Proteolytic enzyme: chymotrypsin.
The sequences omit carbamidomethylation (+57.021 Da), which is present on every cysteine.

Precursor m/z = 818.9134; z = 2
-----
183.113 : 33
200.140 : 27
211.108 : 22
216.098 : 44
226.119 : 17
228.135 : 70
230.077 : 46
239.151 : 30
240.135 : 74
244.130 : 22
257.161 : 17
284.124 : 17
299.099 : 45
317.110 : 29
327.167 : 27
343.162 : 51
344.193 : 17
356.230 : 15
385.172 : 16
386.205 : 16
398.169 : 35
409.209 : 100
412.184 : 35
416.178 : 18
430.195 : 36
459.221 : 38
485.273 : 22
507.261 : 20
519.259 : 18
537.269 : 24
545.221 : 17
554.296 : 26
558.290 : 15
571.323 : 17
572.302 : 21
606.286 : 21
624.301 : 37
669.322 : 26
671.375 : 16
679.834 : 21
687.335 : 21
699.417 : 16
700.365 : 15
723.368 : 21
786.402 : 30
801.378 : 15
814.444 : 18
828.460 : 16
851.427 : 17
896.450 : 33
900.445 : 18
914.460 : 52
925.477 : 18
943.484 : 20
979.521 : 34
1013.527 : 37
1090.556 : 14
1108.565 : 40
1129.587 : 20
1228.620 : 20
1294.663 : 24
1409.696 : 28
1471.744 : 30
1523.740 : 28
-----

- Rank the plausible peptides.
  INDSVEKQVSQKDF
Confidence: 0.99

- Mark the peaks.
  409.209 [y3]; 228.135 [b2]; 914.460 [b8]; 343.162 [b3]; 230.077 [int ND]; 299.099 [int NDS-H2O]; 216.098 [int SQ]; 1108.565 [y9]; 459.221 [int SQKD]; 624.301 [y5]; 1013.527 [b9]; 430.195 [b4]; 412.184 [b4-H2O]; 979.521 [y8]; 896.450 [b8-H2O]; 1471.744 [b13]; 786.402 [b7]; 317.110 [int NDS]; 1523.740 [y13]; 1409.696 [y12]; 200.140 [a2]; 537.269 [y4]; 1294.663 [y11]; 485.273 [int VEKQ]; 211.108 [b2-NH3]; 244.130 [int KD]; 606.286 [y5-H2O]; 723.368 [y6]; 1228.620 [b11]; 519.259 [y4-H2O]; 416.178 [int NDSV]; 344.193 [int SQK]; 257.161 [int KQ]; 851.427 [y7]; 386.205 [int EKQ]; 356.230 [int KQV]; 1090.556 [y9-H2O]

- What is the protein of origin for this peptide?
  ATP synthase F(0) complex subunit B1, mitochondrial (asb-1, Q20053), residues 271 to 284.

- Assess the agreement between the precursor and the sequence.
  Theory gives m/z 818.9125; the error is then +1.1 ppm.

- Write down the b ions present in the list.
  b2, b3, b4, b7, b8, b9, b11 and b13.